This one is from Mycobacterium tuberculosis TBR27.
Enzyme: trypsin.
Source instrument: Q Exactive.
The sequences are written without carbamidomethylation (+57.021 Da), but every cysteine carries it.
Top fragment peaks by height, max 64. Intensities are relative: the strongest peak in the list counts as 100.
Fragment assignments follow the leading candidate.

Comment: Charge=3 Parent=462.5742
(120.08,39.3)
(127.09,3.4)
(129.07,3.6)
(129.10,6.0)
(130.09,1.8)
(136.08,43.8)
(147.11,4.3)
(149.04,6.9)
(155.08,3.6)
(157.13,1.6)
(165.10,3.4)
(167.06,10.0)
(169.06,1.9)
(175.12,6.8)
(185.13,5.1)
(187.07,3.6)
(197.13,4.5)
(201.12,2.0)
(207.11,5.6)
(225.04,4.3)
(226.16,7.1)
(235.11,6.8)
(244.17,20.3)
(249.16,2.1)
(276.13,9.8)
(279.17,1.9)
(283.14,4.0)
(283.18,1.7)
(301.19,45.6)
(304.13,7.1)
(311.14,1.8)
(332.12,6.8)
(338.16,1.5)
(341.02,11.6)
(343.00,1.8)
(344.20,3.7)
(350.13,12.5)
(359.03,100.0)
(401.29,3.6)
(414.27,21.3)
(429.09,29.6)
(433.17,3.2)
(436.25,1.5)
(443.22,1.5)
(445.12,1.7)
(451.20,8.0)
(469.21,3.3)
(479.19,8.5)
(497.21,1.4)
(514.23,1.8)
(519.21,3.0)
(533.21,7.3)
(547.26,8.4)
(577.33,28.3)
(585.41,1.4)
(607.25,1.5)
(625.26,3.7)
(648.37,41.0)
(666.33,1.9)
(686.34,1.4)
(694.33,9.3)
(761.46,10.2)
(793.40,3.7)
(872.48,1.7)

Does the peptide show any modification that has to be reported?
No reportable modification.

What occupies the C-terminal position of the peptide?
K, lysine.

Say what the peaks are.
y1 +K 147.11
y2 +P 244.17
y3 +G 301.19
y4 +L 414.27
y5 +Y 577.33
y6 +A 648.37
y7 +I 761.46
b2 +EG 187.07
b3 +Y 350.13
b4 +F 497.21
b5 +Q 625.26
y1-H2O 129.10
y1-NH3 130.09
y2-H2O 226.16
y3-H2O 283.18
b2-H2O 169.06
b3-H2O 332.12
b4-H2O 479.19
b5-H2O 607.25
a4 469.21
internal-GP-CO 127.09
internal-GP 155.08
internal-IA-CO 157.13
internal-IA 185.13
internal-AY-CO 207.11
internal-AY 235.11
internal-FQ 276.13
internal-YF-CO 283.14
internal-YF 311.14
F immonium 120.08
Y immonium 136.08

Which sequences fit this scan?
#1 EGYFQIAYLGPK [confident]

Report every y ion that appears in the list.
y1, y2, y3, y4, y5, y6 and y7.